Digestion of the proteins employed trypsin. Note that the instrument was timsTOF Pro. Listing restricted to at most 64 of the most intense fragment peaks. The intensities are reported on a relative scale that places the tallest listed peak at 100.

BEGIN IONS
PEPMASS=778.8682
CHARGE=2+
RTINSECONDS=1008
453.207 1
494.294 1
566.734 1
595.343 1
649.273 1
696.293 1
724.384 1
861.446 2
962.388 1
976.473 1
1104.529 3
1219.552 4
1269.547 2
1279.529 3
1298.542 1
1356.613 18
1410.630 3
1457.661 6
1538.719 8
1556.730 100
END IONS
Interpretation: VTHDGADHETSFLK, 99%
Calculated monoisotopic mass: 1555.7267 Da
Error: -3.1 ppm
Explained intensity: 93%
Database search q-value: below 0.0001
Precursor neutral mass: 1555.722 Da
Peak assignments:
m/z 453.21: b4
m/z 494.29: y4
m/z 566.73: b11-H2O^2
m/z 595.34: y5
m/z 649.27: b12^2
m/z 696.29: b7
m/z 724.38: y6
m/z 861.45: y7
m/z 962.39: b9
m/z 976.47: y8
m/z 1104.53: y10
m/z 1219.55: y11
m/z 1279.53: b12-H2O
m/z 1356.61: y12
m/z 1410.63: b13
m/z 1457.66: y13
m/z 1556.73: p